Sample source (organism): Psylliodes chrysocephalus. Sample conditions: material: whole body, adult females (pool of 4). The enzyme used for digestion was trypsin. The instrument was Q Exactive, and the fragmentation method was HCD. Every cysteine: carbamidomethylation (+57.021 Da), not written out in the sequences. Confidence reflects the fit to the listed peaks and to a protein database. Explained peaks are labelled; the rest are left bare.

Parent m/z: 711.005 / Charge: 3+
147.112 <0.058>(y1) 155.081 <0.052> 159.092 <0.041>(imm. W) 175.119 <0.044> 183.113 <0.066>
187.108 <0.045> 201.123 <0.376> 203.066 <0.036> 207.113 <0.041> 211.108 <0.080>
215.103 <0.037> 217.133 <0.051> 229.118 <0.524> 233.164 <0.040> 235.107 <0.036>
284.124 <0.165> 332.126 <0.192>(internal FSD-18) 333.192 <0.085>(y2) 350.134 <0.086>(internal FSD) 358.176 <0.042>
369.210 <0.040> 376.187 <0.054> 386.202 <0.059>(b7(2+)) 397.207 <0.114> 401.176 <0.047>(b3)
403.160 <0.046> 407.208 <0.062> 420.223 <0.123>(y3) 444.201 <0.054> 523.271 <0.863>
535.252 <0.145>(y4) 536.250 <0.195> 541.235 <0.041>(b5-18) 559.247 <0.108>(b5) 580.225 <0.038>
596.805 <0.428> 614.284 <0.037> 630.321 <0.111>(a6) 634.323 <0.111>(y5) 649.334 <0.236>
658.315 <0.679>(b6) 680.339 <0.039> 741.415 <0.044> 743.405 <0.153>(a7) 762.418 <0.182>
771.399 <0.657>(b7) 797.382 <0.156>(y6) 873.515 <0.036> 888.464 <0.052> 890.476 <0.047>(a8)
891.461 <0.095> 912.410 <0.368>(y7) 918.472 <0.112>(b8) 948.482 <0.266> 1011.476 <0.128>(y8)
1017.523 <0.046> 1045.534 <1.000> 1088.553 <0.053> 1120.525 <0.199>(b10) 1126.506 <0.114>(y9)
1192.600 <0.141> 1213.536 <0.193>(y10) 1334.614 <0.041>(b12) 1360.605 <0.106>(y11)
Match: REDGTVIFSDVDYVDSWK
Conf.: near certain
PTMs: none | Calculated mass: 2129.9906 Da | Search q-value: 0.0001 | Protein match: NADP-dependent oxidoreductase domain-containing protein (PSYICH_LOCUS5853, A0A9P0GD85) | Neutral mass: 2129.993 Da
Apparently also in the isolation window: EVFPGEIIEMTR [z=2] - y1 175.119, b2 229.118, b3 376.187, y3 407.208, y4 536.250, y5 649.334, y6 762.418, y7 891.461, y8 948.482, y9 1045.534, y10 1192.600